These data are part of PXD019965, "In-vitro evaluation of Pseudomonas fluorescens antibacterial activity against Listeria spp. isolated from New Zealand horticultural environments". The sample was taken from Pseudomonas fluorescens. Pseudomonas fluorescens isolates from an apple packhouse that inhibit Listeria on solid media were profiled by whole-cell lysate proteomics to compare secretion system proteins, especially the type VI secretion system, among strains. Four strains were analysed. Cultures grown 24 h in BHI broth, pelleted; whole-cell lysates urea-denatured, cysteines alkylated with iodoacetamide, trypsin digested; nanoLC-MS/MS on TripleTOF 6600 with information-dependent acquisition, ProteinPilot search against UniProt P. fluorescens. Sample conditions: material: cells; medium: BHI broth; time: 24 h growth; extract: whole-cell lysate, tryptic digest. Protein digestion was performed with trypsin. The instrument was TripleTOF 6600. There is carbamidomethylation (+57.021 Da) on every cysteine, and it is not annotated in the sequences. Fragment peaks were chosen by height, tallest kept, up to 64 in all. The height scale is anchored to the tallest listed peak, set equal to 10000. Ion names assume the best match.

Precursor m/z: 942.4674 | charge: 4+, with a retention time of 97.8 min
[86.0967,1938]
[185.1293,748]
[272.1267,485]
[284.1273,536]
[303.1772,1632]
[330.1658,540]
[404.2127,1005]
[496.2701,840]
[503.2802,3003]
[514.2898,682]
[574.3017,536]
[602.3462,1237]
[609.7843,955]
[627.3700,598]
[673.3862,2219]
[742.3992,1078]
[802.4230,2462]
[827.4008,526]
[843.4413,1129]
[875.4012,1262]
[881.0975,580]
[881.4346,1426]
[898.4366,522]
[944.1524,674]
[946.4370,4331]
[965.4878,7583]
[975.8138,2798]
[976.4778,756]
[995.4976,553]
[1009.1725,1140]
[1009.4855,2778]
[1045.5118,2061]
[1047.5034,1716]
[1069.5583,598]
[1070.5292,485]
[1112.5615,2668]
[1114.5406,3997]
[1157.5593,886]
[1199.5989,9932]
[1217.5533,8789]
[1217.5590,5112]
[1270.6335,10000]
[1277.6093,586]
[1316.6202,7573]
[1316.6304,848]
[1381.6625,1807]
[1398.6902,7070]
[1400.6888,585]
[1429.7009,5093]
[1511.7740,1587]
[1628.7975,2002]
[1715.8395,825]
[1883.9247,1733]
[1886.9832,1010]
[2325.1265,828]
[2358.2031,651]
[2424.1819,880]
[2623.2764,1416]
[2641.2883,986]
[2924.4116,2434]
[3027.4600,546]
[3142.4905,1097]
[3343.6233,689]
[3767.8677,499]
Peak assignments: 303.1772 is y2 +QR; 574.3017 is y4 +RD; 802.4230 is y6 +ID; 496.2701 is y12 3+; 2358.2031 is y20; 2641.2883 is y23 +PAD; 881.0975 is y23 3+; 2924.4116 is y26 +PAD; 1009.1725 is y27 3+ +T; 1047.5034 is y28 3+ +D; 185.1293 is b2 +IA; 514.2898 is b5 +IES; 627.3700 is b6 +L; 742.3992 is b7 +D; 843.4413 is b8 +T; 1069.5583 is y9-NH3; 1883.9247 is y15-NH3; 2623.2764 is y23-H2O; 1381.6625 is b26-H2O 2+; 86.0967 is L/I immonium; 881.4346 is y23 3+ M+1
Candidates:
1. IAIESLDTPADPADAASVEEERTWLVNAIDRDQR: 0.90
Modified residues: none | Elemental formula: C160H256N46O59 | Calculated monoisotopic mass: 3765.8446 Da | Error: -1.1 ppm | Matched intensity: 20% | Bonds covered: 11 of 33 | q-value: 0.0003 | Precursor neutral mass: 3765.840 Da | Stretches of unproven order: I1-A2, I3-S5, P9-D11, P12-D14, A15-R22, T23-A28, I29-D30, R31-D32, Q33-R34
Probable second peptide in the scan: FGADARQEAVGDVIQASFYEAVVEQK, charge 3, m/z 943.13; its peaks: 404.2127 is y3; 503.2802 is y4; 673.3862 is y6; 875.4012 is b8; 946.4370 is b9; 1045.5118 is b10; 1112.5615 is y9; 1199.5989 is y10; 1217.5590 is b12; 1270.6335 is y11; 1316.6202 is b13; 1398.6902 is y12; 1429.7009 is b14; 1511.7740 is y13; 1628.7975 is b16; 1715.8395 is b17; 2325.1265 is b22; 2424.1819 is b23